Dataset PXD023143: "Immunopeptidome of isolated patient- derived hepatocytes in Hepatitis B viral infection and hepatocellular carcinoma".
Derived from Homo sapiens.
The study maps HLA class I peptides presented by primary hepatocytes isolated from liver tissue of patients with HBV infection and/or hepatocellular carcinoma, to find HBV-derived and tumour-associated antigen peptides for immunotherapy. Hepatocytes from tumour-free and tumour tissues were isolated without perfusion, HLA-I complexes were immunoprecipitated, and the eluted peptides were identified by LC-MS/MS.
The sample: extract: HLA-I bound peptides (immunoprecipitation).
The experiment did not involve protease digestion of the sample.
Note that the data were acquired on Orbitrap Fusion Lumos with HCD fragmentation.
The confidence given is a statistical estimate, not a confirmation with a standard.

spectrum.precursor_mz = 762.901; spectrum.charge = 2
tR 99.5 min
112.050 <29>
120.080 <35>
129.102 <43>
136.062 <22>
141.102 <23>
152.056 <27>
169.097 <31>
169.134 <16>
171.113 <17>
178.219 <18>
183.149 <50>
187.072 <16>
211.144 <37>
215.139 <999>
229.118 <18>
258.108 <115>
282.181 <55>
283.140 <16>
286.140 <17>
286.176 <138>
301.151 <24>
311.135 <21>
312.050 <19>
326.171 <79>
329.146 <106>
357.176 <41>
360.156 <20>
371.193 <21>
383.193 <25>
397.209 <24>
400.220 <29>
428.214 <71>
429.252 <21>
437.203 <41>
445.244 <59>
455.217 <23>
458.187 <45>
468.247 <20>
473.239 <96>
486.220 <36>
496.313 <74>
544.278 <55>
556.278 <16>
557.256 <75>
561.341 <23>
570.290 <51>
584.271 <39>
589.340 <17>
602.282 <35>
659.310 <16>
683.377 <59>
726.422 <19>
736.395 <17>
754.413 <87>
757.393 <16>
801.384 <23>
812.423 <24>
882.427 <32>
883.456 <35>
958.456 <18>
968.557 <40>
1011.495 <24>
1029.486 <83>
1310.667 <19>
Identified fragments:
215.139	y2
286.176	y3
496.313	y5
187.072	b2
258.108	b3
329.146	b4
428.214	b5
557.256	b6
882.427	b9
1029.486	b10
1310.667	b13
311.135	b4-H2O
301.151	a4
400.220	a5
141.102	internal-AP-CO
169.097	internal-AP
171.113	internal-AV
183.149	internal-PI-CO
211.144	internal-PI
229.118	internal-VE
282.181	internal-PIA
326.171	internal-VEP
357.176	internal-DAAV
360.156	internal-DFP
371.193	internal-AAVE
397.209	internal-AVEP
429.252	internal-FPIA
455.217	internal-EPID
473.239	internal-PIDF
570.290	internal-PIDFP
683.377	internal-PIDFPI
120.080	immonium F
Proposed sequence: ADAAVEPIDFPIAPV [0.99]
Modified residues: none | Formula: C71H109N15O22 | Theoretical neutral mass: 1523.7872 Da | Cleavages seen: 9 of 14 | Precursor neutral mass: 1523.787 Da